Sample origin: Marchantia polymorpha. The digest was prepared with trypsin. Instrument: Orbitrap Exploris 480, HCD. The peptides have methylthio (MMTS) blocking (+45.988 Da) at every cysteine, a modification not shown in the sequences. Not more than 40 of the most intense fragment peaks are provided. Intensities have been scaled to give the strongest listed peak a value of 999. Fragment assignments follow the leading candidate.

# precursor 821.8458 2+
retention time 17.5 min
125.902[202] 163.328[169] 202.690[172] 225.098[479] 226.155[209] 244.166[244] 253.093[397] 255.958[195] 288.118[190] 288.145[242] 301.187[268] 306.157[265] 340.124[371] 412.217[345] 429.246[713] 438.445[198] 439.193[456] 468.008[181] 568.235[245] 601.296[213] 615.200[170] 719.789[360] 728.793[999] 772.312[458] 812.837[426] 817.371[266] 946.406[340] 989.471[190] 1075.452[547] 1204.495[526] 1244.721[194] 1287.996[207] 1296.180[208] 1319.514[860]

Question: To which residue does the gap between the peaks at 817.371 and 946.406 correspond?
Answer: The interval measures 129.035 and matches glutamate (E), residue mass 129.043.

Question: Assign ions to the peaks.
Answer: 244.166 is y2, 301.187 is y3, 429.246 is y4, 601.296 is y6, 817.371 is y8, 946.406 is y9, 1075.452 is y10, 1204.495 is y11, 1319.514 is y12, 728.793 is y13^2, 772.312 is y14^2, 439.193 is b4, 568.235 is b5, 226.155 is y2-H2O, 412.217 is y4-NH3, 719.789 is y13-H2O^2, 306.157 is b3-H2O, 812.837 is precursor-H2O^2, 225.098 is int(SH), 253.093 is int(HD), 340.124 is int(SHD)

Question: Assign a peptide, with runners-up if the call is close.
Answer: VSHDEEESEGDQGPK
Conf.: firm

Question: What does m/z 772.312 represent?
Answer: What appears at m/z 772.312 is y14^2, namely the last 14 residues (SHDEEESEGDQGPK), charge 2+.